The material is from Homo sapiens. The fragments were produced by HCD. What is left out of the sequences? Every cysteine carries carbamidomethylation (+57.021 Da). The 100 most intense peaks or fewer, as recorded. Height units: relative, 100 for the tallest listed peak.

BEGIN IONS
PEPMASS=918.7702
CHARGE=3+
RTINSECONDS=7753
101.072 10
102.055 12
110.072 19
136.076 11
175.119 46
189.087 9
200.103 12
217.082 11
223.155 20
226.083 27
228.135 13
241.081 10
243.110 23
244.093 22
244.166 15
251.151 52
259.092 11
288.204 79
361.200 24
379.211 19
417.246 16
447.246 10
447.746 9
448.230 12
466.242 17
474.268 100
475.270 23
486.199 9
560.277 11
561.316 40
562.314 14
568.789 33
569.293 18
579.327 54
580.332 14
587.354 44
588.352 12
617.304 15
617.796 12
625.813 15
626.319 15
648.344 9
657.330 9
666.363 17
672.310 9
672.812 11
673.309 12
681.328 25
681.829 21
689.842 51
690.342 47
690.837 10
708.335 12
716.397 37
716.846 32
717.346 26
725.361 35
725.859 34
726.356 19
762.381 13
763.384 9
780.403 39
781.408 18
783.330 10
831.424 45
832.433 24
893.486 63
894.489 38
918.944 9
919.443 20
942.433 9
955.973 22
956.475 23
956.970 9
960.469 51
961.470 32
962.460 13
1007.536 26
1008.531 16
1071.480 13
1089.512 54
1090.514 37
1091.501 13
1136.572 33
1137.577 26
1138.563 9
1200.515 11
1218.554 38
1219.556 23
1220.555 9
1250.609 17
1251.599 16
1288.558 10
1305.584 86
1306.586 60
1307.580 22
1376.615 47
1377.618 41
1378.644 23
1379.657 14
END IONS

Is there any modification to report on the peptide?
Modifications to report: none.

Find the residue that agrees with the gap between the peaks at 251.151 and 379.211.
The step is 128.060; glutamine (Q) has residue mass 128.059 and matches it.

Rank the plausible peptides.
{"HLQSISNLNENQASEEEDELGELR": "confident"}

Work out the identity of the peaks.
101.072: imm. Q, 102.055: imm. E, 110.072: imm. H, 175.119: y1, 189.087: int SE-CO, 200.103: int QA, 217.082: int SE, 223.155: a2, 226.083: int NE-H2O, 228.135: int NL, 241.081: int EE-H2O, 243.110: int NQ, 244.093: int NE, 251.151: b2, 259.092: int EE, 288.204: y2, 361.200: b3-H2O, 379.211: b3, 417.246: y3, 447.246: b8²⁺, 447.746: b8²⁺+i, 448.230: b4-H2O, 466.242: b4, 474.268: y4, 475.270: y4+i, 486.199: int NENQ, 560.277: b10-NH3²⁺, 561.316: b5-H2O, 562.314: b5-H2O+i, 568.789: b10²⁺, 569.293: b10²⁺+i, 579.327: b5, 580.332: b5+i, 587.354: y5, 588.352: y5+i, 617.304: b11-NH3²⁺, 625.813: b11²⁺, 626.319: b11²⁺+i, 648.344: b6-H2O, 666.363: b6, 681.328: b12-NH3²⁺, 681.829: b12-NH3²⁺+i, 689.842: b12²⁺, 690.342: b12²⁺+i, 716.397: y6, 716.846: b13-NH3²⁺, 717.346: b13-NH3²⁺+i, 725.361: b13²⁺, 725.859: b13²⁺+i, 726.356: b13²⁺+2i, 780.403: b7, 781.408: b7+i, 831.424: y7, 832.433: y7+i, 893.486: b8, 894.489: b8+i, 960.469: y8, 961.470: y8+i, 1007.536: b9, 1008.531: b9+i, 1089.512: y9, 1090.514: y9+i, 1136.572: b10, 1137.577: b10+i, 1218.554: y10, 1219.556: y10+i, 1220.555: y10+2i, 1250.609: b11, 1288.558: y11-NH3, 1305.584: y11, 1306.586: y11+i, 1307.580: y11+2i, 1376.615: y12, 1377.618: y12+i

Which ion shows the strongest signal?
The identity of the m/z 474.268 peak is y4: the last 4 residues (GELR), charge 1+.

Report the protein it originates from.
Protein phosphatase 1 regulatory subunit 1B (PPP1R1B, Q9UD71), residues 89 to 112.